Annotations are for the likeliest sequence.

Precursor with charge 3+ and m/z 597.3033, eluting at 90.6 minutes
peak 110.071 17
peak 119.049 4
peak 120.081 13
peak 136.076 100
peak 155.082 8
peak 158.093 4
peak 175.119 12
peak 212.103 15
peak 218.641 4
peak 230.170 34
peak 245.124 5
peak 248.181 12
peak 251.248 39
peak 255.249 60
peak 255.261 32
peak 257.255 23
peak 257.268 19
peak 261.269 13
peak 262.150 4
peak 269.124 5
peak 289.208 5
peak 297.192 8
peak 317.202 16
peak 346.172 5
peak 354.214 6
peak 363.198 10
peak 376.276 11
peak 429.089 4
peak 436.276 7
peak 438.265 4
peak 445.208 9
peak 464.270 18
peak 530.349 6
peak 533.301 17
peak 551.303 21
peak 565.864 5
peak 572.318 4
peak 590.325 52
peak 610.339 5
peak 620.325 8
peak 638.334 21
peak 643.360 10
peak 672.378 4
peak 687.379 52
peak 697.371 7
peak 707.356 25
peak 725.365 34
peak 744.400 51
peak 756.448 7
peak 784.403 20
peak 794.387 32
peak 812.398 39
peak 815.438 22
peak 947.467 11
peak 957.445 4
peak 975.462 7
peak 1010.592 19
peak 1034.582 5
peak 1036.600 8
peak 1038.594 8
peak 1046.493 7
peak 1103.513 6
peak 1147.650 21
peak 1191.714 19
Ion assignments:
175.119	y1 +R
262.150	y2 +S
363.198	y3 +T
533.301	y5 +GI
590.325	y6 +G
687.379	y7 +P
744.400	y8 +G
815.438	y9 +A
317.202	b1 +[+229.1629]-S
464.270	b2 +F
551.303	b3 +S
638.334	b4 +S
725.365	b5 +S
812.398	b6 +S
975.462	b7 +Y
1046.493	b8 +A
1103.513	b9 +G
158.093	y1-NH3
245.124	y2-NH3
346.172	y3-NH3
572.318	y6-H2O
620.325	b4-H2O
707.356	b5-H2O
794.387	b6-H2O
957.445	b7-H2O
289.208	a1
436.276	a2
610.339	a4
697.371	a5
784.403	a6
947.467	a7
155.082	internal GP
212.103	internal GPG
269.124	internal GPGG
120.081	imm(F)
136.076	imm(Y)
230.170	cleaved tag
Top hit: [+229.1629]-SFSSSSYAGPGGITSR, 0.99
Elemental formula: C74[13C]4H121N20[15N]O27; Monoisotopic mass: 1788.8845 Da; Intensity explained: 65%; Backbone bonds with an ion: 14 of 15; Taxon: Cyprinodon variegatus; Precursor neutral mass: 1788.888 Da; Order taken from the database: G12-I13

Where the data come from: The sample material stems from Cyprinodon variegatus. The sample: run type: fraction series; material: liver; sex: male; TMT mix: 5 ethinyl estradiol 100 ng/L pools and 5 solvent control (DMSO) pools; time: 7 days exposure. Enzymatic digestion was performed using trypsin. Measured on LTQ Orbitrap Elite.